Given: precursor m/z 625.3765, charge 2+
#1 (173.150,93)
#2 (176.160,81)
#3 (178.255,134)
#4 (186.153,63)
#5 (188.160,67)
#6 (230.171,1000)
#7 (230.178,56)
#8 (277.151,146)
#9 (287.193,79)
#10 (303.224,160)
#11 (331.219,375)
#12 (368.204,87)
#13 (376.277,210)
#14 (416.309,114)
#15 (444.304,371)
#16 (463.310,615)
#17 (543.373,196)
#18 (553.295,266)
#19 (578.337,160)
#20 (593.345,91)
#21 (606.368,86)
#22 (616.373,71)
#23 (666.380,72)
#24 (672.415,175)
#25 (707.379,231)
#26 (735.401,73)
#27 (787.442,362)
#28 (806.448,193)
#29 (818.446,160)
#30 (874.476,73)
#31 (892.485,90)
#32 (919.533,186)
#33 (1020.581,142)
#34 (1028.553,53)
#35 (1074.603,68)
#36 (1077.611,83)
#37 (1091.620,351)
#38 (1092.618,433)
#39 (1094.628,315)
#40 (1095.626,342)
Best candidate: [TMT6plex]-TLVEDSK[TMT6plex] - 99%
Modifications: a TMT 6/10/11-plex tag on the N-terminus and a TMT 6/10/11-plex tag on K7 | Elemental formula: C49[13C]8H98N10[15N]2O18 | Precursor mass error: +4.3 ppm | Protein: Flavodoxin-like fold domain-containing protein (Dhaf_2133, B8FS31) | Location: 27-33 | Taxon: Desulfitobacterium hafniense | Stretches of unproven order: none
Interpreted peaks:
- 230.171: whole tag
- 303.224: a1
- 331.219: b1
- 376.277: y1
- 416.309: a2
- 444.304: b2
- 463.310: y2
- 543.373: b3
- 578.337: y3
- 616.373: p-H2O++
- 672.415: b4
- 707.379: y4
- 787.442: b5
- 806.448: y5
- 874.476: b6
- 919.533: y6

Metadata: The origin of the sample is Desulfitobacterium hafniense DCB-2. Sample conditions: strain: DCB-2; material: cells; extract: OFF-Gel peptide fraction; fraction: 02. Proteolytic enzyme: trypsin. Setup: Orbitrap Fusion Lumos, HCD.